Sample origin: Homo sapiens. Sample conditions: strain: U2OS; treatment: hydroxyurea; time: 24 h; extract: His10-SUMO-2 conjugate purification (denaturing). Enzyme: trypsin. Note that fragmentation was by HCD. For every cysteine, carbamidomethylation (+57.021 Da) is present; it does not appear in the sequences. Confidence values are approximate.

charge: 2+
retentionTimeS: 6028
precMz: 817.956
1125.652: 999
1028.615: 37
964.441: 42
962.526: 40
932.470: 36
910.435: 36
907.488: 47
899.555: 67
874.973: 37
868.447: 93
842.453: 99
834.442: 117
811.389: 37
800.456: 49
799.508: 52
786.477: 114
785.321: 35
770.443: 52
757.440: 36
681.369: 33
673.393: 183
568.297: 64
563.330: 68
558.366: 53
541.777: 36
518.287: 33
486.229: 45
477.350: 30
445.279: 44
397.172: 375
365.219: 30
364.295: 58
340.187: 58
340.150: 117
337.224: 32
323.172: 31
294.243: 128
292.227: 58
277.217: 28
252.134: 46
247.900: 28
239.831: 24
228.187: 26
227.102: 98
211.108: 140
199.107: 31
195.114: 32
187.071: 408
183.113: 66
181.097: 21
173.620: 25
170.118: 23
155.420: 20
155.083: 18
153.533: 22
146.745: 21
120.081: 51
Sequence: (-17.03)-QVEGLPELLDLNLAK (near certain)
Mods: cyclisation to pyroglutamate on the N-terminus
Elemental formula: C74H123N17O24
Matched intensity: 64%
From protein: SMC5-SMC6 complex localization factor protein 1 (SLF1, Q9BQI6)
Residues: 754-768
Neutral mass: 1633.897 Da
Stretches of unproven order: Q1-V2, N12-K15
Assigned peaks: 183.113 a2; 187.071 internal-EG; 199.107 internal-PE-CO; 211.108 b2; 227.102 internal-PE; 340.150 b3; 340.187 internal-LPE; 397.172 b4; 445.279 y4; 558.366 y5; 563.330 y10²⁺; 568.297 internal-PELLD; 673.393 y6; 786.477 y7; 899.555 y8; 962.526 b9; 1028.615 y9; 1125.652 y10